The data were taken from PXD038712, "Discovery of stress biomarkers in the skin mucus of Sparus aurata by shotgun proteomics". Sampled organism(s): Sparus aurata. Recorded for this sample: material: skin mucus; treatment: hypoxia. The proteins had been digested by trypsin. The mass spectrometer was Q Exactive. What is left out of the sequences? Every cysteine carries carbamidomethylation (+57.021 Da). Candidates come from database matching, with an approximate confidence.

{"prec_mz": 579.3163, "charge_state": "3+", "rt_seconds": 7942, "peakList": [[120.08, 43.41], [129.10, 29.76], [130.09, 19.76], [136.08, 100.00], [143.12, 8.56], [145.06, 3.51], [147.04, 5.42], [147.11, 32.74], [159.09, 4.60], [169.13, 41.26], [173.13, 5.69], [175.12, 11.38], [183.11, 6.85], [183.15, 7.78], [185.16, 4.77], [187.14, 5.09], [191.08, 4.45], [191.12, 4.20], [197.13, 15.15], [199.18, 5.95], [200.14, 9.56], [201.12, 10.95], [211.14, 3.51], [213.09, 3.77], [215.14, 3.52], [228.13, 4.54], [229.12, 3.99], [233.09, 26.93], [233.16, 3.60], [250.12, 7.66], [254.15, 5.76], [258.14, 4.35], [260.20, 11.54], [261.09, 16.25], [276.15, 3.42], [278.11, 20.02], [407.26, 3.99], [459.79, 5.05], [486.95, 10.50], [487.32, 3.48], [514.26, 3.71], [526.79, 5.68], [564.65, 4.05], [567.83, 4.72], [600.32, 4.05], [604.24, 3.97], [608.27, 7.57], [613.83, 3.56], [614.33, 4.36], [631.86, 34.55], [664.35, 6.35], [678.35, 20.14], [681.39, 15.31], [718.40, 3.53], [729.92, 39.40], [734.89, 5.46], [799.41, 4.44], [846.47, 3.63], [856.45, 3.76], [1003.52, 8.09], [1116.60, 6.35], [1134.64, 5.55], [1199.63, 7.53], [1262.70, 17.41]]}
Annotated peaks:
- 147.11: y1
- 260.20: y2
- 407.26: y3
- 459.79: y7++
- 1134.64: y9
- 567.83: y9++
- 1262.70: y11
- 631.86: y11++
- 681.39: y12++
- 729.92: y13++
- 486.95: y13+++
- 278.11: b2
- 129.10: y1-H2O
- 130.09: y1-NH3
- 261.09: b2-NH3
- 250.12: a2
- 169.13: int(PV-CO)
- 197.13: int(PV)
- 228.13: int(VGA)
- 254.15: int(PVG)
- 120.08: imm. F
- 136.08: imm. Y
Match: YNPVGASELREIFLK
Posterior probability: 0.99
Elemental formula: C80H126N20O23
Precursor error: -2.0 ppm
Intensity explained: 65%
Cleavages seen: 8 of 14
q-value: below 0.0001
Protein match: AMP deaminase (AMPD3, A0A671TUS2)
Residues: 399-413